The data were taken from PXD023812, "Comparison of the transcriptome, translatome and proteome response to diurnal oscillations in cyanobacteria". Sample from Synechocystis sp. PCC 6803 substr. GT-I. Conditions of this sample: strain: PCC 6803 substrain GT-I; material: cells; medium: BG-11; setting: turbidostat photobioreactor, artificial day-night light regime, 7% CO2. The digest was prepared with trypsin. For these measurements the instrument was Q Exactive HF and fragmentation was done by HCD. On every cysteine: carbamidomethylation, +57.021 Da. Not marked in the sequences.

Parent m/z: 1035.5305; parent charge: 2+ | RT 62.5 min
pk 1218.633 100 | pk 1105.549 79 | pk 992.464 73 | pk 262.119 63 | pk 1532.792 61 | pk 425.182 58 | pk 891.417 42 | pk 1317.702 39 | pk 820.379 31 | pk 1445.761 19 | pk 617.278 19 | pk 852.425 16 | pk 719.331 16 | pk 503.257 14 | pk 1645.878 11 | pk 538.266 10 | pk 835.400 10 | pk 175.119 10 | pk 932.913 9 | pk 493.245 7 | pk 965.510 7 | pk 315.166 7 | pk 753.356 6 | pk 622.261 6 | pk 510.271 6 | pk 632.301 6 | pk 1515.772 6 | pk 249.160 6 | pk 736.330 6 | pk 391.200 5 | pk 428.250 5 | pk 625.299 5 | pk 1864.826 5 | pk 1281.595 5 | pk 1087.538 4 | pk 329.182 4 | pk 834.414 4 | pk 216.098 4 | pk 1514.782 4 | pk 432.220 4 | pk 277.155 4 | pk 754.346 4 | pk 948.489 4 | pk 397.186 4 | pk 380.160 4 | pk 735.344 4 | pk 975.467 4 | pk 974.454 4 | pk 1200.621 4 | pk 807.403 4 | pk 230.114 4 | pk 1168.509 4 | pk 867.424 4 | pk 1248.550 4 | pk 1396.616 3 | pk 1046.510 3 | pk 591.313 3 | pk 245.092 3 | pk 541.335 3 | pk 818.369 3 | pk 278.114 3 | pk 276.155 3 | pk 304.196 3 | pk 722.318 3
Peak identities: 175.119 = y1; 432.220 = y3; 503.257 = y4; 632.301 = y5; 719.331 = y6; 820.379 = y7; 891.417 = y8; 992.464 = y9; 1105.549 = y10; 1218.633 = y11; 1317.702 = y12; 1445.761 = y13; 1532.792 = y14; 1645.878 = y15; 262.119 = b2; 425.182 = b3; 538.266 = b4; 625.299 = b5; 753.356 = b6; 852.425 = b7; 965.510 = b8; 974.454 = y9-18; 1087.538 = y10-18; 1200.621 = y11-18; 1514.782 = y14-18; 1515.772 = y14-17; 245.092 = b2-17; 735.344 = b6-18; 736.330 = b6-17; 834.414 = b7-18; 835.400 = b7-17; 948.489 = b8-17; 397.186 = a3; 510.271 = a4; 216.098 = internal-SQ; 249.160 = internal-YI-28; 277.155 = internal-YI; 278.114 = internal-NY; 315.166 = internal-SQV; 329.182 = internal-ISQ; 391.200 = internal-NYI; 428.250 = internal-ISQV; 975.467 = y9-18 isotope
Call: FNYISQVILTATSEAQER, confident, 99%
Modifications: none
Chemical formula: C91H144N24O31
Cleavages seen: 15 of 17
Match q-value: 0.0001
Source protein: Methyl-accepting chemotaxis protein (mcpA, P73008)
Position in protein: 512-529
Species: Synechocystis sp.